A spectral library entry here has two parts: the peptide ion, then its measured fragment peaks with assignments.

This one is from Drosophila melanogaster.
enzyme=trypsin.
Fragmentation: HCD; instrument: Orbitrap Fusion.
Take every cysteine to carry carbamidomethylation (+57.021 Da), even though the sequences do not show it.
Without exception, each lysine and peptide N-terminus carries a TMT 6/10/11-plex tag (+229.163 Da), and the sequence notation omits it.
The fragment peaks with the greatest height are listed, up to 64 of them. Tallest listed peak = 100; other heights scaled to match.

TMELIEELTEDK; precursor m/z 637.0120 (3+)
115.955 25
133.422 24
138.721 28
165.003 25
170.600 26
227.957 94
227.967 43
267.327 31
283.275 28
335.108 28
376.276 100 y1
491.304 38 y2
559.866 27
591.300 49 b3
620.345 27 y3
659.872 29 y9 2+
667.725 29
704.387 60 b4
705.390 86
721.392 57 y4
782.439 28
788.316 27
817.466 31 b5
990.152 27
1076.562 32
Estimated confidence: 99%

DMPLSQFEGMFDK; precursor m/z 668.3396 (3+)
120.081 100 immonium F
166.206 8
167.683 8
169.133 11
200.867 7
219.382 8
227.961 41
230.170 35 intact tag
231.113 10
236.652 9
290.551 10
334.942 9
345.196 17 b1
376.275 46 y1
383.457 9
448.241 14 a2
467.018 8
476.237 50 b2
491.302 30 y2
504.209 8
573.290 9 b3
606.314 8
638.370 30 y3
658.380 13 a4
686.374 27 b4
755.396 13 b5-H2O
756.440 21
773.406 16 b5
826.432 24 y5
901.466 27 b6
1254.590 10
1336.775 10
1866.171 9
Estimated confidence: 99%

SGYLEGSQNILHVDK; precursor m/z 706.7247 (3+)
110.071 96 immonium H
124.087 9
136.076 9 immonium Y
145.060 5 int. GS
166.061 6
198.087 8 int. SQ-H2O
200.139 6
209.140 20 int. HV-CO
216.098 10 int. SQ
223.155 8 int. LH-CO
227.959 7
230.170 59 intact tag
234.123 7
237.134 16 int. HV
243.108 12 int. QN
243.133 5 int. LE
251.150 17 int. LH
270.178 8
273.119 5 int. GSQ
284.176 22
313.113 7
319.694 19
355.232 7
364.218 38 y4 2+
374.223 9 b2
376.275 95 y1
390.211 12
418.721 9
448.241 5
453.231 7
460.280 12
462.237 6
491.302 93 y2
509.292 11 a3
537.287 55 b3
569.304 6
583.288 16
589.370 6
590.370 100 y3
622.378 7 a4
638.381 6
650.370 65 b4
727.429 94 y4
732.413 5
751.419 12 a5
779.413 76 b5
836.433 43 b6
840.513 37 y5
895.471 15 a7
905.457 16 b7-H2O
923.465 41 b7
940.489 7
953.596 8 y6
1023.531 12 a8
1033.513 9 b8-H2O
1051.523 28 b8
1082.506 7
1137.573 13 a9
1148.538 6 b9-NH3
1165.461 6
1165.568 91 b9
1250.661 8 a10
1278.649 25 b10
1391.732 17 b11
Estimated confidence: 99%

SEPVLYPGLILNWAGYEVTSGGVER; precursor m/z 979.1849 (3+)
120.081 11
133.043 22
136.075 59 immonium Y
138.350 7
155.081 23 int. PG
159.091 24 immonium W
175.119 21 y1
218.500 8
227.963 62
228.134 7 int. LN
230.170 42 intact tag
240.170 25
243.134 12
268.165 23 int. PGL
283.129 14
317.202 9 b1
353.254 9
374.137 14
376.274 48
378.228 10
381.249 14 int. PGLI
390.201 13
418.250 8 a2
446.244 23 b2
459.756 8
477.323 36
590.406 9
593.339 10
614.371 13 a4
642.365 35 b4
649.530 8
671.209 8
705.351 9 y7
727.449 12 a5
737.475 17
754.448 8
755.449 100 b5
804.416 14 y8
837.999 15
856.479 9
890.516 13 a6
891.523 13 a6 13C
918.511 75 b6
933.463 19 y9
951.534 7
961.591 16
987.569 7
994.441 7
1072.587 22 b8
1095.521 10
1153.546 35 y11
1185.670 13 b9
1224.582 39 y12
1298.766 7
1410.658 11 y13
1435.495 7
1491.131 9
1922.437 8
2239.604 11
2526.643 10
2557.872 9
2628.922 8
2644.597 10
2926.765 9
Estimated confidence: 99%

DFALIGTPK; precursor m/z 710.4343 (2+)
110.071 27
115.087 5
120.081 32 immonium F
136.075 21
159.091 19
175.119 12
176.160 13
186.153 6
188.159 8
227.963 17
230.170 100 intact tag
273.212 9
287.192 7
301.207 26
303.223 11
326.171 9
331.217 41
343.253 8
345.196 20 b1
358.229 6
376.275 40 y1
400.276 6
416.306 8
444.265 7
444.302 25
457.297 7
459.293 7
464.270 6 a2
471.313 12
473.328 33 y2
487.285 20
489.360 22
492.266 11 b2
524.347 10
563.302 27 b3
570.383 6
591.331 6
600.371 10
611.407 6
631.397 8 y4
639.402 7
648.391 6 a4
651.403 11
676.385 23 b4
682.442 6
691.420 13
701.422 7 parent-H2O 2+
729.415 11
736.368 5
744.480 10 y5
766.430 7
769.467 17
789.470 9 b5
820.463 13
846.491 7 b6
931.472 15
933.543 7
947.538 5 b7
976.565 34
1089.647 8
1190.671 7
1261.719 12
1262.694 23
1265.715 15
Estimated confidence: 99%